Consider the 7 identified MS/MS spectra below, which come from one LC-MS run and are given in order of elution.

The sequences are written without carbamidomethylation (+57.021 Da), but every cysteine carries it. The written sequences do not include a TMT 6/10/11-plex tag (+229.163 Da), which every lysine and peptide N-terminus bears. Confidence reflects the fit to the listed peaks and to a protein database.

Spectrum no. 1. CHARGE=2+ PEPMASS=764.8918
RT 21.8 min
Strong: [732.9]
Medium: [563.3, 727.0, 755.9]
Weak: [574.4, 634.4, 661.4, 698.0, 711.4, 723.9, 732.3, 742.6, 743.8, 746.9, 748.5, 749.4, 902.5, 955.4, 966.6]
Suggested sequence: SMDAM(ox)SSPTK
Confidence: high, 90%
Next best: -
Modified residues: oxidation on M5 | Chemical formula: C57[13C]8H111N13[15N]2O22S2 | Intensity explained: 16% | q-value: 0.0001 | Measured neutral mass: 1527.769 Da
Fragment assignments: 563.3: b3, 574.4: y3, 634.4: b4, 755.9: precursor-18^2, 955.4: b7, 966.6: y7

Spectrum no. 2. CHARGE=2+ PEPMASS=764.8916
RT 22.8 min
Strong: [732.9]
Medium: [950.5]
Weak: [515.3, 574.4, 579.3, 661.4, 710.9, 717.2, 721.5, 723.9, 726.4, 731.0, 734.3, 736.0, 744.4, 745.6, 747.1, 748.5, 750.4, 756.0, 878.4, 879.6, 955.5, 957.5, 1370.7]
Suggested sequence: SM(ox)DAMSSPTK
Confidence: high, 90%
Next best: -
Modified residues: oxidation on M2 | Chemical formula: C57[13C]8H111N13[15N]2O22S2 | Intensity explained: 16% | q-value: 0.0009 | Measured neutral mass: 1527.769 Da
Fragment assignments: 574.4: y3, 579.3: b3, 661.4: y4, 748.5: y5, 756.0: precursor-18^2, 950.5: y7

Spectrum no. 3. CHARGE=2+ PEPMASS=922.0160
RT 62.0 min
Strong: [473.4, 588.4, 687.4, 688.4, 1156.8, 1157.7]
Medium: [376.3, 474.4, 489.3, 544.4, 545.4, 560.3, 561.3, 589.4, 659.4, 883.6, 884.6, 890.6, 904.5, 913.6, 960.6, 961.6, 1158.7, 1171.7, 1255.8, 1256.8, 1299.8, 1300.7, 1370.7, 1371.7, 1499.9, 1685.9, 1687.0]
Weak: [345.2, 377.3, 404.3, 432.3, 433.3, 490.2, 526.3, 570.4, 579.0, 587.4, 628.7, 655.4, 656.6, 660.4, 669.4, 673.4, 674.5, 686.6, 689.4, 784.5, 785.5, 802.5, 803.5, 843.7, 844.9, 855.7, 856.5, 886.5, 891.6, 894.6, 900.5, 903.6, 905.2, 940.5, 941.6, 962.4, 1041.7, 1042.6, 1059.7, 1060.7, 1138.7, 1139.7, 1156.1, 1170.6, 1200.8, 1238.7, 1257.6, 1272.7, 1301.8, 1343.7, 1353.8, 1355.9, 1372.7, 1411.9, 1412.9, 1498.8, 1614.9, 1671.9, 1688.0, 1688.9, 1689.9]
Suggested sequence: DSGVVPVGTEEAPK
Confidence: very high, 99%
Next best: -
Modified residues: only the fixed ones | Chemical formula: C75[13C]8H137N17[15N]2O27 | Intensity explained: 49% | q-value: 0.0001 | Measured neutral mass: 1842.017 Da
Fragment assignments: 345.2: b1, 376.3: y1, 377.3: y1 iso1, 432.3: b2, 433.3: b2 iso1, 473.4: y2, 474.4: y2 iso1, 489.3: b3, 490.2: b3 iso1, 544.4: y3, 545.4: y3 iso1, 560.3: a4, 588.4: b4, 589.4: b4 iso1, 655.4: y4-18, 659.4: a5, 673.4: y4, 687.4: b5, 802.5: y5, 883.6: b7, 903.6: y6, 940.5: b8, 960.6: y7, 1138.7: y9-18, 1139.7: y9-17, 1156.8: y9, 1170.6: b10, 1255.8: y10, 1299.8: b11, 1370.7: b12

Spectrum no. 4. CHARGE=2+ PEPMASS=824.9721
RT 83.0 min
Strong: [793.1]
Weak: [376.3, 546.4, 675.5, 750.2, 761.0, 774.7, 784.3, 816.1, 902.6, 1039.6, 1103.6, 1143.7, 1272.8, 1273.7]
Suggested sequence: M(ox)ELQQVEGLK
Confidence: high, 90%
Next best: -
Modified residues: oxidation on M1 | Chemical formula: C66[13C]8H127N15[15N]2O22S | Intensity explained: 9% | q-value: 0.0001 | Measured neutral mass: 1647.930 Da
Fragment assignments: 376.3: y1, 546.4: y3, 675.5: y4, 816.1: precursor-18^2, 1103.6: b7, 1273.7: b9

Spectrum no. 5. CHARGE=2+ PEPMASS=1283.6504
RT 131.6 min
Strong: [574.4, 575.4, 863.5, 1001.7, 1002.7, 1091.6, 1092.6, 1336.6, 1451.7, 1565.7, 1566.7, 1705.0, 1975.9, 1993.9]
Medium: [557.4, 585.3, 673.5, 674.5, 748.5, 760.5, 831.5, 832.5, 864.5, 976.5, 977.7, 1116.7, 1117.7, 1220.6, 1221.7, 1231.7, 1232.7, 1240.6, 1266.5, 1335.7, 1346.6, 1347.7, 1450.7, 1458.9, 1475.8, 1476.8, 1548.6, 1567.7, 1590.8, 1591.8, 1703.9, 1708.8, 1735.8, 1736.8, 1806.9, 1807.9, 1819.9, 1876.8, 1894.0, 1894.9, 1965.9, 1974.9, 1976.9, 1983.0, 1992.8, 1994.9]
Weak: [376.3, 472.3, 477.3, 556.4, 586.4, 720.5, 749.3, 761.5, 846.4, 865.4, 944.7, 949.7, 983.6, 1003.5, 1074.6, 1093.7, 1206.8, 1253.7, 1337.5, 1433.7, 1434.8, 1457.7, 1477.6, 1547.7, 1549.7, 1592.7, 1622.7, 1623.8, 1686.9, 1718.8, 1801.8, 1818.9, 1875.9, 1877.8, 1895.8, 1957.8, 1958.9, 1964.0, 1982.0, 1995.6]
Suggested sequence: QNLYDLDEDDDGIASVPTK
Confidence: very high, 99%
Next best: -
Modified residues: only the fixed ones | Chemical formula: C105[13C]8H178N24[15N]2O41 | Intensity explained: 64% | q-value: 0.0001 | Measured neutral mass: 2565.286 Da
Fragment assignments: 376.3: y1, 472.3: b2, 477.3: y2, 556.4: y3-18, 574.4: y3, 575.4: y3 iso1, 585.3: b3, 586.4: b3 iso1, 673.5: y4, 674.5: y4 iso1, 720.5: a4, 748.5: b4, 749.3: b4 iso1, 760.5: y5, 761.5: y5 iso1, 831.5: y6, 832.5: y6 iso1, 846.4: b5-17, 863.5: b5, 864.5: b5 iso1, 944.7: y7, 976.5: b6, 977.7: b6 iso1, 983.6: y8-18, 1001.7: y8, 1002.7: y8 iso1, 1074.6: b7-17, 1091.6: b7, 1092.6: b7 iso1, 1116.7: y9, 1117.7: y9 iso1, 1220.6: b8, 1231.7: y10, 1335.7: b9, 1433.7: b10-17, 1434.8: b10-17 iso1, 1450.7: b10, 1457.7: y12-18, 1475.8: y12, 1476.8: y12 iso1, 1547.7: b11-18, 1548.6: b11-17, 1549.7: b11-17 iso1, 1565.7: b11, 1590.8: y13, 1591.8: y13 iso1, 1622.7: b12, 1686.9: y14-17, 1703.9: y14, 1718.8: b13-17, 1735.8: b13, 1806.9: b14, 1818.9: y15, 1875.9: b15-18, 1876.8: b15-17, 1877.8: b15-17 iso1, 1894.0: b15, 1964.0: y16-18, 1974.9: b16-18, 1982.0: y16, 1992.8: b16

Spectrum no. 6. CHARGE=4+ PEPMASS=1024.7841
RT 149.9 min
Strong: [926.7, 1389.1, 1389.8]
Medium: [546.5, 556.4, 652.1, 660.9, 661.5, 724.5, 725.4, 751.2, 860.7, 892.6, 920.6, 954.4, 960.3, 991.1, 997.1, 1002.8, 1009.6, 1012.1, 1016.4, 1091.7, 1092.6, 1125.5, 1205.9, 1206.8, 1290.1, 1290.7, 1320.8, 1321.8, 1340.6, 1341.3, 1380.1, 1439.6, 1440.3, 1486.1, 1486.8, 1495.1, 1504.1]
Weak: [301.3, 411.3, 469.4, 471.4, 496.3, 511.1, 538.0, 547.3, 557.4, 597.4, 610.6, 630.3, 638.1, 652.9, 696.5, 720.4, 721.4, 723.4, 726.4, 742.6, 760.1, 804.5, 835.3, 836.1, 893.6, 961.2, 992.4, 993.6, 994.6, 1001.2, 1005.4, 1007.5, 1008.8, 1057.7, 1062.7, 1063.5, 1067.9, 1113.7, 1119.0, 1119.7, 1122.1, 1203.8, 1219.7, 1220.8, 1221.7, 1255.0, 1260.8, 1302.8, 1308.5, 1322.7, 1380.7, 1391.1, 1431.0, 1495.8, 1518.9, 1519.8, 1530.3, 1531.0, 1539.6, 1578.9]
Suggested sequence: APASPAPAQAQTPTPAPAPASSQAPLRPEDDILYQWR
Confidence: high, 90%
Next best: -
Modified residues: only the fixed ones | Chemical formula: C180[13C]4H284N49[15N]O56 | Intensity explained: 52% | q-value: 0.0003 | Measured neutral mass: 4095.107 Da
Fragment assignments: 469.4: b3, 546.5: b10^2, 556.4: b4, 557.4: b4 iso1, 660.9: b12^2, 724.5: b6, 725.4: b6 iso1, 892.6: b8, 893.6: b8 iso1, 960.3: y26^3, 993.6: y7, 1012.1: b20^2, 1091.7: b10, 1092.6: b10 iso1, 1205.9: y21^2, 1219.7: b11, 1220.8: b11 iso1, 1290.1: y23^2, 1320.8: b12, 1321.8: b12 iso1, 1389.1: y25^2, 1389.8: a13, 1439.6: y26^2

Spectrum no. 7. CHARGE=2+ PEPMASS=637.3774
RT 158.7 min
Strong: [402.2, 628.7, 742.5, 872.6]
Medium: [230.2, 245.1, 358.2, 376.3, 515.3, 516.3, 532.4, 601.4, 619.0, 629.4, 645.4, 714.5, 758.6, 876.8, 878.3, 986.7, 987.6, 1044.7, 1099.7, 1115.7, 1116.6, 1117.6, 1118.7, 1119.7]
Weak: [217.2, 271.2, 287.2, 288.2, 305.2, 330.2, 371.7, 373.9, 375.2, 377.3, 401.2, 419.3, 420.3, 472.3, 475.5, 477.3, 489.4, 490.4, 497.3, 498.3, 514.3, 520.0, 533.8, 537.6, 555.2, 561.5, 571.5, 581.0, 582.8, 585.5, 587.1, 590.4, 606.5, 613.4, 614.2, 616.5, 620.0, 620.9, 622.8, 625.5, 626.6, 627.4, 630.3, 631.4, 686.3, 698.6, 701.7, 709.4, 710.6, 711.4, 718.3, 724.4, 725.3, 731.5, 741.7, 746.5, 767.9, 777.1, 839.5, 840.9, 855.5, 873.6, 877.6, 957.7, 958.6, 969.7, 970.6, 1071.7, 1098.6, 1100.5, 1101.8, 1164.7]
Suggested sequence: GDNLLPFLR
Confidence: very high, 99%
Next best: -
Modified residues: only the fixed ones | Chemical formula: C56[13C]4H97N14[15N]O15 | Intensity explained: 56% | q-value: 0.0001 | Measured neutral mass: 1272.740 Da
Fragment assignments: 271.2: y2-17, 287.2: b1, 402.2: b2, 515.3: y4-17, 516.3: b3, 532.4: y4, 601.4: a4, 628.7: precursor-18^2, 645.4: y5, 714.5: a5, 742.5: b5, 758.6: y6, 855.5: y7-17, 872.6: y7, 873.6: y7 iso1, 958.6: a7, 986.7: b7, 1071.7: a8, 1099.7: b8

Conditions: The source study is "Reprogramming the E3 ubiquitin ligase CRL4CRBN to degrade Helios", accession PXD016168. Sample organism: Homo sapiens. Urea lysis, reduction/alkylation, methanol/chloroform precipitation, LysC/trypsin digestion, TMT 11-plex labelling, high-pH reversed-phase fractionation into 24 pooled fractions; nanoLC 190 min gradient on Orbitrap Fusion Lumos. The sample: run type: fraction series; strain: Jurkat; material: cells; health: T-cell acute lymphoblastic leukemia cell line; time: 4 hours; tmt channels: vehicle (DMSO) x3, ALV1 1 µM, ALV2 1 µM; fraction: 10. For digestion, trypsin was used. Mass spectrometer: Orbitrap Fusion Lumos. Fragmentation method: CID. Fragment masses are of low resolution, good to about 0.5 m/z.